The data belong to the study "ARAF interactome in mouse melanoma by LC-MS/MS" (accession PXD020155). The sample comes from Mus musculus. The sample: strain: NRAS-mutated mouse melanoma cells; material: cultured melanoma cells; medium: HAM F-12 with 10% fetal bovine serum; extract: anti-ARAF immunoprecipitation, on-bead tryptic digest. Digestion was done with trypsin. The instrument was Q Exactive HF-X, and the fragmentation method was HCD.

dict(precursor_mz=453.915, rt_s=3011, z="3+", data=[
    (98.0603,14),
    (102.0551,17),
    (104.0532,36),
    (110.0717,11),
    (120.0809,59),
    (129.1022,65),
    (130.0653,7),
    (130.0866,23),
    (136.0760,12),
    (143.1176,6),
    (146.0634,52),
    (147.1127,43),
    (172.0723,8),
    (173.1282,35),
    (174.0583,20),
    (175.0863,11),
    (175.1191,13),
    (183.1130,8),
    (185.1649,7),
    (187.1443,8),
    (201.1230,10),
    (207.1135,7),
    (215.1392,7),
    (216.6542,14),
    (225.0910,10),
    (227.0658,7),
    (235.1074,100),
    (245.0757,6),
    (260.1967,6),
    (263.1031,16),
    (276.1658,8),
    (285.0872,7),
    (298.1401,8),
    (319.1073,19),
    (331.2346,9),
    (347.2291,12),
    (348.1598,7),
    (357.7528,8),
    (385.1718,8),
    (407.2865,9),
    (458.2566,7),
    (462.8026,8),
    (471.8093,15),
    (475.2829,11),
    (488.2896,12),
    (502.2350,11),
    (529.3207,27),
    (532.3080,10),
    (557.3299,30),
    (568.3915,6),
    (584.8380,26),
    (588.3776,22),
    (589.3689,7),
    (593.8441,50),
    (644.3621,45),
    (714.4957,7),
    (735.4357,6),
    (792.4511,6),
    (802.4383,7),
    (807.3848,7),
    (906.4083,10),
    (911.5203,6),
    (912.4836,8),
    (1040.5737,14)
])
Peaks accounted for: 147.1127 is y1 +K | 714.4957 is y6 | 357.7528 is y6 2+ | 407.2865 is y7 2+ +V | 471.8093 is y8 2+ +E | 529.3207 is y9 2+ +D | 593.8441 is y10 2+ +E | 174.0583 is b1 +(ac)-M | 129.1022 is y1-H2O | 130.0866 is y1-NH3 | 462.8026 is y8-H2O 2+ | 584.8380 is y10-H2O 2+ | 285.0872 is b2-H2O | 146.0634 is a1 | 102.0551 is immonium E | 104.0532 is immonium M
Likeliest peptide: (ac)-MEDEVVRIAKK
Confidence: 99%
Alternatives: none in contention
Mods: acetylation on the N-terminus; Chemical formula: C58H102N16O19S; Intensity explained: 38%; Bond coverage: 6 of 10; Protein: Transcription elongation factor A protein 1 (Tcea1, P10711); Residues: 1-11; Residues whose order the peaks leave open: V6-K10